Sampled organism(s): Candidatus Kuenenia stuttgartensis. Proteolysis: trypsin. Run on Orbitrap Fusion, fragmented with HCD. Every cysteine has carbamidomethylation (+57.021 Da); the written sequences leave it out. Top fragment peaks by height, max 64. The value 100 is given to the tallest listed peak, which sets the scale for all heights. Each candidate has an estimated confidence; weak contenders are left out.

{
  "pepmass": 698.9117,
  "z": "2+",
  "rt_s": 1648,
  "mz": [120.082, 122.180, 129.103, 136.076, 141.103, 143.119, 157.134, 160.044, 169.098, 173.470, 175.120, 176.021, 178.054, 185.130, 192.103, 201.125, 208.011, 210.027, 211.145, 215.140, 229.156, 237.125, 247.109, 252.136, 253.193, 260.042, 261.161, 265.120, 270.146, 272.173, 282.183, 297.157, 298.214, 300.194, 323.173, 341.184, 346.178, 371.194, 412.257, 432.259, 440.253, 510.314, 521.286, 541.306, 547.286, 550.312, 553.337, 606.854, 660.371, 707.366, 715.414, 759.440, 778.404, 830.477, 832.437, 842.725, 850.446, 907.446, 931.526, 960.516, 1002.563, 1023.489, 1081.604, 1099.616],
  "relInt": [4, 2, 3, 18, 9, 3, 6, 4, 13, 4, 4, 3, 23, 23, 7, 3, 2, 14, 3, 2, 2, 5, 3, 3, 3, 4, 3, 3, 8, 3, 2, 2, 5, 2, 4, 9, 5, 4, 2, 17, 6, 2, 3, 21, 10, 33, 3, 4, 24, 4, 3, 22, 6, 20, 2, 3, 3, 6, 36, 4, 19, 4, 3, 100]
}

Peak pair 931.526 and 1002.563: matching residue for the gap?
They sit 71.037 apart, and that matches alanine (A) (residue mass 71.037).

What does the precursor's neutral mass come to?
1395.809 Da. Working: subtract the proton mass 1.00728 from the m/z, then multiply by 2.

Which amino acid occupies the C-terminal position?
R = arginine.

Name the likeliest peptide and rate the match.
LAIPATAVLDTGVR (prob. 99%)

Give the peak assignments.
mz,ion
141.103,int PA-CO
157.134,a_2
169.098,int PA
175.120,y_1
185.130,b_2
211.145,int IP
252.136,int PAT-H2O
270.146,int PAT
282.183,int AIP
298.214,b_3
341.184,int PATA
432.259,y_4
440.253,int PATAV
541.306,y_11-H2O²⁺
547.286,y_5
550.312,y_11²⁺
553.337,int PATAVL
606.854,y_12²⁺
660.371,y_6
759.440,y_7
830.477,y_8
931.526,y_9
1002.563,y_10
1081.604,y_11-H2O
1099.616,y_11

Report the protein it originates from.
Uncharacterized protein (KsCSTR_31700, Q1Q4X4, Kuenenia stuttgartiensis), residues 575 to 588.